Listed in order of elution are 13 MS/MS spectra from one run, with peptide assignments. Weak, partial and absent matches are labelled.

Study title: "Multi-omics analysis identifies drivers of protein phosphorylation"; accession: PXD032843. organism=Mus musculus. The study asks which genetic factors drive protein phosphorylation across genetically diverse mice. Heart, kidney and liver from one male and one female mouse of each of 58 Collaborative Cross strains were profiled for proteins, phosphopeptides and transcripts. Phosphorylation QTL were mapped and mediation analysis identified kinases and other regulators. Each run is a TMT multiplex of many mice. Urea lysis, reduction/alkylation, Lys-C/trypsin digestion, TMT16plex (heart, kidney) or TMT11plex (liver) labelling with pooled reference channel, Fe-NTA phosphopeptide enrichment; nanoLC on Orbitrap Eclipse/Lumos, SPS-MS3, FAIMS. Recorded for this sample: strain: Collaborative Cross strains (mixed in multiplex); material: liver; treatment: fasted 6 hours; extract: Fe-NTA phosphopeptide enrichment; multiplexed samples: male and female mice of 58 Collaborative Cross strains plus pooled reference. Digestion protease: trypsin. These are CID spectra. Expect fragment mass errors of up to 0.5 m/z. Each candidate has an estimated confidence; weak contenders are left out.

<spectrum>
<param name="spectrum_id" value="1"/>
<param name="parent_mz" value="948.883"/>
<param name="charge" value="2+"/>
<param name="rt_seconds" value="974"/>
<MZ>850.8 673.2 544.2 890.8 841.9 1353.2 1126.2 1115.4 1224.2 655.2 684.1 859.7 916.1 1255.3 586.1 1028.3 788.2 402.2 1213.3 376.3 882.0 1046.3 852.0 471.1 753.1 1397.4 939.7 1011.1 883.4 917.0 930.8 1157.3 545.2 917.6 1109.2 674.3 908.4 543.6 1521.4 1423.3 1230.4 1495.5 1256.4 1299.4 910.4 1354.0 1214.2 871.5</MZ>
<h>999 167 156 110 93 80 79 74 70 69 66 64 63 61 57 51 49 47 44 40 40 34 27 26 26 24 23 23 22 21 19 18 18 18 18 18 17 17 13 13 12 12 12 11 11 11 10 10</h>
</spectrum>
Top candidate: [TMT6plex]-GDS[Phospho]DS[Phospho]EEDEPAK[TMT6plex]
How sure: 0.99
Calculated monoisotopic mass: 1895.7481 Da; Explained intensity: 48%; Bonds covered: 7 of 11; Species: Mus musculus
Fragment matches: y1 376.3; y3 544.2; y4 673.2; y5 788.2; y7 1046.3; y8 1213.3; b2 402.2; b4 684.1; b7 1109.2; b8 1224.2; b9 1353.2; b11 1521.4; y4-18 655.2; y7-18 1028.3; y8-98 1115.4; y9-98 1230.4; y10-98 1397.4; b3-98 471.1; b4-98 586.1; b5-98 753.1; b6-98 882.0; b7-98 1011.1; b8-98 1126.2; b9-98 1255.3; b11-98 1423.3; parent-18(2+) 939.7; y3+i 545.2; y4+i 674.3; y8+i 1214.2; b9-98+i 1256.4

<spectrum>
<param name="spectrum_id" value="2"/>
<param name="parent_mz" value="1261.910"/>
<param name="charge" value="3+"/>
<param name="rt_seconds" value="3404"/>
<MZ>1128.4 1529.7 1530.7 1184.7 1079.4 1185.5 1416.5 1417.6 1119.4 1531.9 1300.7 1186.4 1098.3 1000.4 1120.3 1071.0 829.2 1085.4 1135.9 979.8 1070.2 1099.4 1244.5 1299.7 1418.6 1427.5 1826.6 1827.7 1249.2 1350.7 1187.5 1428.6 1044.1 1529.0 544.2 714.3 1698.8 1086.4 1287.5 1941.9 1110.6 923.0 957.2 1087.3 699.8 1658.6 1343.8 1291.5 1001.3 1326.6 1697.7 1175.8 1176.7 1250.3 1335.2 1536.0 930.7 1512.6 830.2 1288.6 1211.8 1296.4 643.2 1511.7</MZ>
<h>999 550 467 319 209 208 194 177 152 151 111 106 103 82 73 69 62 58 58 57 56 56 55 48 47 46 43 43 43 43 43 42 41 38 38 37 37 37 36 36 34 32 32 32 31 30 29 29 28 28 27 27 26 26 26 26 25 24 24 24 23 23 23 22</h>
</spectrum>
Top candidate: [TMT6plex]-QADVADQQTTELPAENGETENQSPAS[Phospho]EEEK[TMT6plex]
How sure: 0.95
Calculated monoisotopic mass: 3782.7049 Da; Explained intensity: 65%; Bonds covered: 9 of 29; Species: Mus musculus
Fragment matches: y7 1098.3; y17(2+) 1079.4; y18(2+) 1128.4; y19(2+) 1184.7; b4 643.2; b5 714.3; b8 1085.4; b10 1287.5; b11 1416.5; b12 1529.7; b14 1697.7; y7-98 1000.4; y9-17 1296.4; y14-17 1826.6; b12-18 1511.7; b12-17 1512.6; y18-17(2+) or y18-18(2+) 1119.4; b8+i 1086.4; y7+i 1099.4; b10+i 1288.6; b11+i 1417.6; b12+i 1530.7; y14-17+i 1827.7

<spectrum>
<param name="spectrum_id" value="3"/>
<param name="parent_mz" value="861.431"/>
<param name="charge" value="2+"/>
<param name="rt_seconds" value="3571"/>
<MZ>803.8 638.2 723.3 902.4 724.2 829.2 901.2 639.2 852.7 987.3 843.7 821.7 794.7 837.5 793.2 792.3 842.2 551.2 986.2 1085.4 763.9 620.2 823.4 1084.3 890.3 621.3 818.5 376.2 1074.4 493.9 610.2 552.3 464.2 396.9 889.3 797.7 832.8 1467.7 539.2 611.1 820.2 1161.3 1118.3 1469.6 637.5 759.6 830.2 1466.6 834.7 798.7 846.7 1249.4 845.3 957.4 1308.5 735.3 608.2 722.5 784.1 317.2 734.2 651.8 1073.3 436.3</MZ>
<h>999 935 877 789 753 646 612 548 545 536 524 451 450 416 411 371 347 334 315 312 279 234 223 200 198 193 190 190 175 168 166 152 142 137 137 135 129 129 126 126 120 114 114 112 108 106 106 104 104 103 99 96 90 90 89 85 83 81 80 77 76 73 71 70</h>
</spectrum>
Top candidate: [TMT6plex]-SFSSPPS[Phospho]PSYK[TMT6plex]
How sure: 0.65
Not ruled out: [TMT6plex]-SFSSPPSPS[Phospho]YK[TMT6plex] (0.30)
Species: Mus musculus
Fragment matches (best match): y1 376.2; y2 539.2; y4 723.3; y5 890.3; y6 987.3; y7 1084.3; b1 317.2; b2 464.2; b3 551.2; b4 638.2; b5 735.3; y3-18 608.2; y5-98 792.3; y5-98(2+) 396.9; y6-98 889.3; y8-98 1073.3; b4-18 620.2; b9-98 1085.4; a2 436.3; a4 610.2; y7-98(2+) or y6(2+) 493.9; parent-18(2+) 852.7; b3+i 552.3

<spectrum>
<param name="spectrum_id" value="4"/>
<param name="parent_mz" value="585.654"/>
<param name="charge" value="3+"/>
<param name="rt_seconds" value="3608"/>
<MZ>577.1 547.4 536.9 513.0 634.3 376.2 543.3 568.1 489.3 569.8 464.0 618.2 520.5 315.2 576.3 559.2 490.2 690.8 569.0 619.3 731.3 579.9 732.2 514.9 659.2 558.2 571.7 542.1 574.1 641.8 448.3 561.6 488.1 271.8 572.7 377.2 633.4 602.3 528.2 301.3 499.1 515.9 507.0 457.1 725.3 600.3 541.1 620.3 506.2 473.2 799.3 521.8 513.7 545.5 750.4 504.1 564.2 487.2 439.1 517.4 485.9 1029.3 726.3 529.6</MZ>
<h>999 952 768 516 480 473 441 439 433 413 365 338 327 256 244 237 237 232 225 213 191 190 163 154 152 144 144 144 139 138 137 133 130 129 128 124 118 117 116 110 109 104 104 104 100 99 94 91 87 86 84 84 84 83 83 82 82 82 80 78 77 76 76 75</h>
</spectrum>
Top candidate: [TMT6plex]-RSSS[Phospho]PAELELK[TMT6plex]
How sure: 0.45
Not ruled out: [TMT6plex]-RSS[Phospho]SPAELELK[TMT6plex] (0.25); [TMT6plex]-RS[Phospho]SSPAELELK[TMT6plex] (0.25)
Species: Mus musculus
Fragment matches (best match): y1 376.2; y2 489.3; y3 618.2; y4 731.3; y7(2+) 514.9; y9(2+) 641.8; b2 473.2; b6(2+) 448.3; b7(2+) 513.0; b8(2+) 569.8; b9(2+) 634.3; y3-18 600.3; b4-98(2+) 315.2; b7-98(2+) 464.0; b8-98(2+) 520.5; y1+i 377.2

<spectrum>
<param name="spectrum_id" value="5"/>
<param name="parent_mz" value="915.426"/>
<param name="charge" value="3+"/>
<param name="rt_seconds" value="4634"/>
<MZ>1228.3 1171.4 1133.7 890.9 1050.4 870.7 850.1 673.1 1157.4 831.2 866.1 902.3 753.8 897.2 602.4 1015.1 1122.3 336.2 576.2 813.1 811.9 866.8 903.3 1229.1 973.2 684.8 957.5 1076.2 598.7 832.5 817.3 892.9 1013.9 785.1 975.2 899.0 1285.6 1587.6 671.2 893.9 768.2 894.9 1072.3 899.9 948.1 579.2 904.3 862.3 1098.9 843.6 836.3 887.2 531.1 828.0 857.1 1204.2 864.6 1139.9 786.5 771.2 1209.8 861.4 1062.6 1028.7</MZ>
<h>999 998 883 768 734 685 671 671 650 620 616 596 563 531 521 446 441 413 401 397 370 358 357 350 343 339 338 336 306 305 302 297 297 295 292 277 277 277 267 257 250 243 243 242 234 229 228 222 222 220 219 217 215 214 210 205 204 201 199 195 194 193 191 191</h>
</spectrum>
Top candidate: [TMT6plex]-SVC[Carbamidomethyl]PGTSGFSS[Phospho]PNPSAASAAAQEVR
How sure: 0.95
Calculated monoisotopic mass: 2743.2476 Da; Explained intensity: 36%; Bonds covered: 12 of 24; Species: Mus musculus
Fragment matches: y4 531.1; y9 902.3; y10 973.2; y12 1157.4; y12(2+) 579.2; y14(2+) 684.8; y15(2+) 768.2; y16(2+) 811.9; b3 576.2; b8 975.2; b9 1122.3; b13 1587.6; b20(2+) 1072.3; b22(2+) 1171.4; b24(2+) 1285.6; y17-98(2+) 836.3; b13-18(2+) 785.1; b4 or y6 673.1; b6 or y8 831.2; b17-18(2+) or y19-18(2+) 948.1; y19(2+) or b17(2+) 957.5; y9+i 903.3

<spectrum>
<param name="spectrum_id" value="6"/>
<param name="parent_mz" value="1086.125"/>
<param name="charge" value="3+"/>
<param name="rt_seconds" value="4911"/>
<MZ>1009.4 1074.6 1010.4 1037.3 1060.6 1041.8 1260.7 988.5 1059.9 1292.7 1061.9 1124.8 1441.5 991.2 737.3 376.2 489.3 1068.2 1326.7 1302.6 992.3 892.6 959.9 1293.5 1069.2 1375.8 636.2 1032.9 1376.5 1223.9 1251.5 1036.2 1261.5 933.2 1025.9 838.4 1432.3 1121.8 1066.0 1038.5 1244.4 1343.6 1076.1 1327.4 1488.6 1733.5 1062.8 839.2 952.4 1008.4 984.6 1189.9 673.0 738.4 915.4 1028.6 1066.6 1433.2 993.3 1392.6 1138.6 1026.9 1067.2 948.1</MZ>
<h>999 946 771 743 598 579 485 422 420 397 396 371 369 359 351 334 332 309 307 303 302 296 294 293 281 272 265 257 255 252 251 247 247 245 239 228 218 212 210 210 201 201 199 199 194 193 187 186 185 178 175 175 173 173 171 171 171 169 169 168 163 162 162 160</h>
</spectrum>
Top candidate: [TMT6plex]-NEEDSEGS[Phospho]SDEDEDEDGVGNTTFLK[TMT6plex]
How sure: 0.40
Not ruled out: [TMT6plex]-NEEDS[Phospho]EGSSDEDEDEDGVGNTTFLK[TMT6plex] (0.30); [TMT6plex]-NEEDSEGSS[Phospho]DEDEDEDGVGNTTFLK[TMT6plex] (0.25)
Species: Mus musculus
Fragment matches (best match): y1 376.2; y2 489.3; y3 636.2; y4 737.3; y5 838.4; y6 952.4; y7 1009.4; b6 933.2; b9 1244.4; b11 1488.6; b15(2+) 988.5; b17(2+) 1074.6; b18(2+) 1124.8; b21(2+) 1260.7; b24(2+) 1441.5; y23-98(2+) 1343.6; b16-18(2+) 1037.3; b17-98(2+) 1025.9; b17-18(2+) 1066.0; b21-18(2+) 1251.5; b14-18(2+) or b6-18 915.4; y23(2+) or y11-17 1392.6; y4+i 738.4; y7+i 1010.4

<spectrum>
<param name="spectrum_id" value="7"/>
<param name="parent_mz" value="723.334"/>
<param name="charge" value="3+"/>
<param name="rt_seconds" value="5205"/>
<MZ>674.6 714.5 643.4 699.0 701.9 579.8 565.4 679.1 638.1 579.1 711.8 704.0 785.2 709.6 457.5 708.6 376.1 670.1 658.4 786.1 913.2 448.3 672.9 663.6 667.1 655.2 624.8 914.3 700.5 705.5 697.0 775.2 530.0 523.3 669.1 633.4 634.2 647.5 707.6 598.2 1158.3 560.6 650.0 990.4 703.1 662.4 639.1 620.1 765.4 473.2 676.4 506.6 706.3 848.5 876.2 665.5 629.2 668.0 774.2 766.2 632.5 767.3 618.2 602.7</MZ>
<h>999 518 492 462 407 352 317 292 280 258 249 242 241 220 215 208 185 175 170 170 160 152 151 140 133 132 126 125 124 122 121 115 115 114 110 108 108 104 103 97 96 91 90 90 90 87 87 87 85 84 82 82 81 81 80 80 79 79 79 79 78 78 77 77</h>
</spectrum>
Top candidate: [TMT6plex]-EDSEDALS[Phospho]VQFDM[Oxidation]K[TMT6plex]
How sure: 0.75
Not ruled out: [TMT6plex]-EDS[Phospho]EDALSVQFDM[Oxidation]K[TMT6plex] (0.15)
Species: Mus musculus
Fragment matches (best match): y1 376.1; y2 523.3; y3 638.1; y4 785.2; y5 913.2; y6(2+) 506.6; b6 876.2; y3-18 620.1; y9-98(2+) 633.4; b10-98(2+) 643.4; b12-98(2+) 774.2; b9-98(2+) or b8(2+) 579.1; y3+i 639.1

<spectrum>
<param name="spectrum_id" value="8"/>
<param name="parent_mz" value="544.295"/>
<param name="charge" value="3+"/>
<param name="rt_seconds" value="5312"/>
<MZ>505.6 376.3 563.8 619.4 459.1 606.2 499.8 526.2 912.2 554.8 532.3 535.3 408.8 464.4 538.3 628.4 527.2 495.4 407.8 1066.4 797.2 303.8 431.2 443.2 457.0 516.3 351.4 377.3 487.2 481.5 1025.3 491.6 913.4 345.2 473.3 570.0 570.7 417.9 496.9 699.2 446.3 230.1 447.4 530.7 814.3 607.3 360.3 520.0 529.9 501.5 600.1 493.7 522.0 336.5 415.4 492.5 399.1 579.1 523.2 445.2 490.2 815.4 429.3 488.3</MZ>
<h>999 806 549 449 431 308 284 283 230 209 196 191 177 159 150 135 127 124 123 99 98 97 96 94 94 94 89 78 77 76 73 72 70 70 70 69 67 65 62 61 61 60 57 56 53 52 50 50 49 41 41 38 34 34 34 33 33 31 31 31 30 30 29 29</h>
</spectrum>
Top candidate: [TMT6plex]-SIS[Phospho]TVDLTEK[TMT6plex]
How sure: 0.50
Not ruled out: [TMT6plex]-S[Phospho]ISTVDLTEK[TMT6plex] (0.30); [TMT6plex]-SIST[Phospho]VDLTEK[TMT6plex] (0.15)
Species: Mus musculus
Fragment matches (best match): y1 376.3; y3 606.2; y3(2+) 303.8; y5(2+) 417.9; b5 797.2; b5(2+) 399.1; b6 912.2; b6(2+) 457.0; b7 1025.3; b8(2+) 563.8; b9(2+) 628.4; y2-18 487.2; y5-18(2+) 408.8; b4-98 600.1; b5-98 699.2; b6-98 814.3; b6-98(2+) 407.8; b7-98(2+) 464.4; b8-18(2+) 554.8; b9-18(2+) 619.4; parent-18(3+) 538.3; y1+i 377.3; y2-18+i 488.3; y3+i 607.3; b6-98+i 815.4; b6+i 913.4

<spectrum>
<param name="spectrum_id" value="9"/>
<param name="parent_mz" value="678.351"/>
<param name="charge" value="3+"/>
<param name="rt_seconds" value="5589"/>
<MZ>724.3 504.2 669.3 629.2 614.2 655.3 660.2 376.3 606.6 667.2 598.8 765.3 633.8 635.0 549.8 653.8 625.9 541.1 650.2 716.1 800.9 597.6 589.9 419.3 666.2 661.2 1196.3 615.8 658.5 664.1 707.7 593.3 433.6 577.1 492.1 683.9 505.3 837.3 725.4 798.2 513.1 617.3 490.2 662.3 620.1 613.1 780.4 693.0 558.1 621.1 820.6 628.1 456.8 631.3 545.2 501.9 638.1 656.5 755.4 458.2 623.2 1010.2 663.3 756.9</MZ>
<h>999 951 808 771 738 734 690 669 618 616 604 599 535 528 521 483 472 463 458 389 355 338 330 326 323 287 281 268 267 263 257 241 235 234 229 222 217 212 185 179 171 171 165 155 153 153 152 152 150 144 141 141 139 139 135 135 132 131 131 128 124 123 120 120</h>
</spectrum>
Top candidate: [TMT6plex]-IDSAS[Phospho]LNGELGYQK[TMT6plex]
How sure: 0.75
Not ruled out: [TMT6plex]-IDS[Phospho]ASLNGELGYQK[TMT6plex] (0.20)
Species: Mus musculus
Fragment matches (best match): y1 376.3; y2 504.2; y3 667.2; y4 724.3; y5 837.3; y5(2+) 419.3; y9(2+) 625.9; b2 458.2; b3 545.2; b7 1010.2; b9 1196.3; b9(2+) 598.8; b10(2+) 655.3; b11(2+) 683.9; b12(2+) 765.3; b7-98(2+) 456.8; b9-98(2+) 549.8; b9-18(2+) 589.9; b10-98(2+) 606.6; b13-98(2+) 780.4; y2+i 505.3; y4+i 725.4

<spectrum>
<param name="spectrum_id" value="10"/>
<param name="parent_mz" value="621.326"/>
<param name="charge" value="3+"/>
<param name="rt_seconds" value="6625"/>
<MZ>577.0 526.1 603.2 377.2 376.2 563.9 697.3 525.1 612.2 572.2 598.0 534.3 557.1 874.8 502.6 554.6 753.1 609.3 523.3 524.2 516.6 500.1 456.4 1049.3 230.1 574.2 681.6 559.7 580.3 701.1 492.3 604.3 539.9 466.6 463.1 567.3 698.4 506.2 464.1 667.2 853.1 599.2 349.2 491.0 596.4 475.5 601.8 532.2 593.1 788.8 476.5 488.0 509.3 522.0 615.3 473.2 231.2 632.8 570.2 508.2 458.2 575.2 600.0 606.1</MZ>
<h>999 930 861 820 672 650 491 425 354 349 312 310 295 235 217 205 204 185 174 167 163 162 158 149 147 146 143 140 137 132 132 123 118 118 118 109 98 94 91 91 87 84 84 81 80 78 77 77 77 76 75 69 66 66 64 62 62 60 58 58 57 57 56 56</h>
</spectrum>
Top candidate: [TMT6plex]-IPSAVSS[Phospho]PLNSPLDR
How sure: 0.75
Not ruled out: [TMT6plex]-IPSAVS[Phospho]SPLNSPLDR (0.10)
Species: Mus musculus
Fragment matches (best match): y4 500.1; y6 701.1; y8(2+) 456.4; y9(2+) 539.9; b5 697.3; b8(2+) 525.1; y10-98(2+) 534.3; y10-18(2+) 574.2; b3-18 509.3; b4-18 580.3; b9-98(2+) 532.2; b9-18(2+) 572.2; b11(2+) or b12-98(2+) 681.6; parent-18(3+) 615.3; b5+i 698.4

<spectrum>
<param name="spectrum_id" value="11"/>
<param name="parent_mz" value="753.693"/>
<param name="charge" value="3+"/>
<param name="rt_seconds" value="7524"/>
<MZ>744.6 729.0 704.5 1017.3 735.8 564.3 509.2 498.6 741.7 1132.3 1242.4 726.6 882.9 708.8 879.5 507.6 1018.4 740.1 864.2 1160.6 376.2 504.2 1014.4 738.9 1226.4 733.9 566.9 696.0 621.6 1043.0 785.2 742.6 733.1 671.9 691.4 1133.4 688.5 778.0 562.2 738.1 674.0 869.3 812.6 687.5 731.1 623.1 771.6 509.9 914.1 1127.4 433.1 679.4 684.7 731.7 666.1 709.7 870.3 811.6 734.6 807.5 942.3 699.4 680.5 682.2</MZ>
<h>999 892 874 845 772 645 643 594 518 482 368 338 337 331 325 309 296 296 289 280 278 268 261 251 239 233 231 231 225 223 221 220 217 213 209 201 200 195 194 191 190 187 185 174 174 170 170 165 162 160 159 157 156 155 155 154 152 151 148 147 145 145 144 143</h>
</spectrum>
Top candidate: [TMT6plex]-GS[Phospho]GDTSSLIDPDTSLSELR
How sure: 0.25
Not ruled out: [TMT6plex]-GSGDTS[Phospho]SLIDPDTSLSELR (0.20); [TMT6plex]-GSGDTSS[Phospho]LIDPDTSLSELR (0.20); [TMT6plex]-GSGDT[Phospho]SSLIDPDTSLSELR (0.20)
Species: Mus musculus
Fragment matches (best match): y4 504.2; y6 704.5; y9 1017.3; y9(2+) 509.2; y10 1132.3; y10(2+) 566.9; y11(2+) 623.1; b8 1014.4; b9 1127.4; b9(2+) 564.3; b10 1242.4; b18(2+) 1043.0; b10(2+) or b11-98(2+) 621.6; y9+i 1018.4; y10+i 1133.4

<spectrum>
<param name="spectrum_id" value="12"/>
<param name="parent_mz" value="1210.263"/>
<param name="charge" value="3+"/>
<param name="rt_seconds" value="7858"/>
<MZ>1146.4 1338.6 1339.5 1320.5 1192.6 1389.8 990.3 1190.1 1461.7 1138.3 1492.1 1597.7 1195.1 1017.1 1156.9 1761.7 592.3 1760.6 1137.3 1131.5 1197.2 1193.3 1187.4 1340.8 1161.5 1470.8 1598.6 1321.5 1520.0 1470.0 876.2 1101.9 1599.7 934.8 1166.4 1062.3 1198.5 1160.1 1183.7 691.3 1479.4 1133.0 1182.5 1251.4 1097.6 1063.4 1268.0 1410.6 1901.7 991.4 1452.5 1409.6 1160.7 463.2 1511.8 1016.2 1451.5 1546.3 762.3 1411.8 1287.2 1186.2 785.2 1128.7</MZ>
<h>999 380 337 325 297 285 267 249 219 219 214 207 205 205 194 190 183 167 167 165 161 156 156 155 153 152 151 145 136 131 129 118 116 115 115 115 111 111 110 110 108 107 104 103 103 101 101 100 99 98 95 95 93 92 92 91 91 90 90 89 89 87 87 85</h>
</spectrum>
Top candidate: [TMT6plex]-VITNQYNS[Phospho]PTGLYSSENISNFNNAVESK[TMT6plex]
How sure: 0.80
Not ruled out: [TMT6plex]-VITNQYNSPT[Phospho]GLYSSENISNFNNAVESK[TMT6plex] (0.05)
Species: Mus musculus
Fragment matches (best match): y2 463.2; y3 592.3; y4 691.3; y5 762.3; y6 876.2; y7 990.3; y9 1251.4; y10 1338.6; y11 1451.5; y15(2+) 934.8; y18(2+) 1101.9; b5 785.2; b7 1062.3; b12 1597.7; b13 1760.6; b18(2+) 1146.4; b21(2+) 1320.5; b8-98 1131.5; b10-18 1409.6; b10-17 1410.6; b24(2+) or b25-98(2+) 1470.0; y7+i 991.4; y10+i 1339.5; y11+i 1452.5; b12+i 1598.6; b13+i 1761.7

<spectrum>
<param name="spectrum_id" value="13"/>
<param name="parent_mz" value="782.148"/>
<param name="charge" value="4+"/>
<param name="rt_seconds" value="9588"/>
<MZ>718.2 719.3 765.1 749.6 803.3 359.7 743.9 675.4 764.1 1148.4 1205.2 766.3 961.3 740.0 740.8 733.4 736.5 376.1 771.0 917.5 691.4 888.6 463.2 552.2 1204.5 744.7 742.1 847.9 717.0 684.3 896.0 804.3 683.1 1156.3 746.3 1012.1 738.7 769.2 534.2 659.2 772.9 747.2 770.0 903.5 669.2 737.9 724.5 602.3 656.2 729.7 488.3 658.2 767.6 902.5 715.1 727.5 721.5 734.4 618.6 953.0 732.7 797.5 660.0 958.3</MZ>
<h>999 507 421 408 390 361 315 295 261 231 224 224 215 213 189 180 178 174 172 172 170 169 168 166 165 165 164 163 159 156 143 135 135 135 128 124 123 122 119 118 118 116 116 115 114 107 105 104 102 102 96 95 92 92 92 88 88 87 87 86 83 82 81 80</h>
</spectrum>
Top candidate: [TMT6plex]-LEDAES[Phospho]SNPNLQSLLSTDALPSASK[TMT6plex]
How sure: 0.45
Not ruled out: [TMT6plex]-LEDAESS[Phospho]NPNLQSLLSTDALPSASK[TMT6plex] (0.35)
Species: Mus musculus
Fragment matches (best match): y1 376.1; y2 463.2; y3 534.2; y5 718.2; y5(2+) 359.7; y7 902.5; b4 658.2; b13(2+) 847.9; b5-18 769.2; b20(2+) or b21-98(2+) 1204.5; y5+i 719.3